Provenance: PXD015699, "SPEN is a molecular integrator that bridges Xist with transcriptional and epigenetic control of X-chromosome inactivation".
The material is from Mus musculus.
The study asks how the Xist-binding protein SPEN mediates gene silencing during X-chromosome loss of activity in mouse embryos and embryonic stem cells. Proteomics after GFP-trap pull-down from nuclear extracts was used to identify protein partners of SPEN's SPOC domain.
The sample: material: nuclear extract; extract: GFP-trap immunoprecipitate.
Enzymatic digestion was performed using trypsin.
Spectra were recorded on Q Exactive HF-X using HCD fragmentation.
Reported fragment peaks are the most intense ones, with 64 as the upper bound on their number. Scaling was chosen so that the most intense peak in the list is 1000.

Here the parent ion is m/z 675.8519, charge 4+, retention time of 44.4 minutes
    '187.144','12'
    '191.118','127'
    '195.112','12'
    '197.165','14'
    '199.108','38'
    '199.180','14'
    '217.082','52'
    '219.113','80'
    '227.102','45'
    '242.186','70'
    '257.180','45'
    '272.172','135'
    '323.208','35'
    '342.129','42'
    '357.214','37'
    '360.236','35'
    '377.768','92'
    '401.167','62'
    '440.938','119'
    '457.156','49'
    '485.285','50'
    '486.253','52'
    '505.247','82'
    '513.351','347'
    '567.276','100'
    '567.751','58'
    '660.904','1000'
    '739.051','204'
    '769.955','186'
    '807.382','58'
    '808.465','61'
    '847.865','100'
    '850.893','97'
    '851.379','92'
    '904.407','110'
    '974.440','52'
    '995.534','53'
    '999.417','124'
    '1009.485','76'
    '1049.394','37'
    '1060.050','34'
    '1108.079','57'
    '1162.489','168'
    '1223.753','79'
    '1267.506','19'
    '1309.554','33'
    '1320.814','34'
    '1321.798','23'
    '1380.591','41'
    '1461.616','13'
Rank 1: IKDEPEDDGYFAPPKEDIKPLKR, probability 90%
Formula: C122H190N30O39
Error: -0.8 ppm
Matched intensity: 67%
Bond coverage: 9 of 22
Protein: DNA topoisomerase 1 (Top1, Q04750)
Position in protein: 118-140
Neutral mass: 2699.378 Da
Peak labels: 191.12 -> internal-FA-28, 195.11 -> internal-PP, 199.11 -> internal-EP-28, 219.11 -> internal-FA, 227.10 -> internal-EP, 242.19 -> b2, 257.18 -> y4^2, 323.21 -> internal-PPK, 342.13 -> internal-DEP, 357.21 -> b3, 377.77 -> y6^2, 440.94 -> y11^3, 457.16 -> internal-PEDD, 486.25 -> b4, 513.35 -> y4, 567.28 -> internal-PPKED, 660.90 -> y11^2, 739.05 -> y19^3, 769.96 -> y13^2, 1108.08 -> y19^2, 1162.49 -> b10, 1223.75 -> y10, 1309.55 -> b11, 1380.59 -> b12